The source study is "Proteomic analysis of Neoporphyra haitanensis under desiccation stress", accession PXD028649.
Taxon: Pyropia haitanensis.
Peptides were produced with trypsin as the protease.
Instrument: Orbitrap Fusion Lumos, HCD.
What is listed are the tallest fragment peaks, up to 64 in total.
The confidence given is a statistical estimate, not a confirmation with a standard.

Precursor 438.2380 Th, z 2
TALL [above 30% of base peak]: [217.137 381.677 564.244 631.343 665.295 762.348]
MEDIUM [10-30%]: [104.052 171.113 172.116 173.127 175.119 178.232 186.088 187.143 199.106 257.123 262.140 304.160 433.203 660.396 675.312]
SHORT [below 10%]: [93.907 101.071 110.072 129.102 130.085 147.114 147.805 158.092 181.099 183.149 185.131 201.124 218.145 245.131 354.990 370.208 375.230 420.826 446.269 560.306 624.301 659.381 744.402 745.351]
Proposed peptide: MIANAIDK - 0.99
PTMs: none | Chemical formula: C37H66N10O12S | Precursor mass error: +3.7 ppm | Backbone bonds with an ion: 6 of 7 | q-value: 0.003 | Neutral mass: 874.461 Da | Residues whose order the peaks leave open: M1-I2
Assigned peaks:
147.11: y1
262.14: y2
375.23: y3
446.27: y4
560.31: y5
631.34: y6
245.13: b2
129.10: y1-H2O
130.09: y1-NH3
217.14: a2
257.12: int(ANA)
370.21: int(IANA)
104.05: imm(M)